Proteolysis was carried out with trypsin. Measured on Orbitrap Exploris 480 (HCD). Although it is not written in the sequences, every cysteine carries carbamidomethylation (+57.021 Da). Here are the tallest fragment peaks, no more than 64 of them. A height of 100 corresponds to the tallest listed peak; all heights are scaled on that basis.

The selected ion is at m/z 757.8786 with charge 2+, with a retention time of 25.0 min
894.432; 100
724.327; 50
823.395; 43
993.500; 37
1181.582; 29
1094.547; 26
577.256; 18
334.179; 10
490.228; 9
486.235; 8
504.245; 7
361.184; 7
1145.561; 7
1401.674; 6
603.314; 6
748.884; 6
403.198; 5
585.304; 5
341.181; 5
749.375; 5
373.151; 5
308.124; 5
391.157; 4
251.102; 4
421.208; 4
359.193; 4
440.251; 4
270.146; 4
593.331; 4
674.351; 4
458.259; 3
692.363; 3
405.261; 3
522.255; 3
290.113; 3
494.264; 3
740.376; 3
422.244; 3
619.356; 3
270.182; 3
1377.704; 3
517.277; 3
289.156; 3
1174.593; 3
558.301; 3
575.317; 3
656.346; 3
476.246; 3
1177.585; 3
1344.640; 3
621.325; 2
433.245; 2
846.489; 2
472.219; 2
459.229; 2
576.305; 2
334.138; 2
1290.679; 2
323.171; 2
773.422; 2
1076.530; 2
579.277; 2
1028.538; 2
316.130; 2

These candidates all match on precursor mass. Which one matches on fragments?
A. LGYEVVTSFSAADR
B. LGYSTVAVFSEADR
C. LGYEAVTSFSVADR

B, LGYSTVAVFSEADR. Matched b and y ion counts: 5 for A, 16 for B and 5 for C.

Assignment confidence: 0.99
Fragment matches: y8 = 894.432 | y6 = 724.327 | y7 = 823.395 | y9 = 993.500 | y11 = 1181.582 | y10 = 1094.547 | y5 = 577.256 | b3 = 334.179 | y4 = 490.228 | b5-H2O = 504.245 | y3 = 361.184 | y13 = 1401.674 | b6-H2O = 603.314 | b4-H2O = 403.198 | int(GYS) = 308.124 | int(YS) = 251.102 | b4 = 421.208 | int(STVA) = 359.193 | a6 = 593.331 | b7-H2O = 674.351 | b7 = 692.363 | b5 = 522.255 | int(GYS-H2O) = 290.113 | a5 = 494.264 | int(VAV) = 270.182 | y12 = 1344.640 | b6 = 621.325 | y4-H2O = 472.219 | b8-H2O = 773.422 | y10-H2O = 1076.530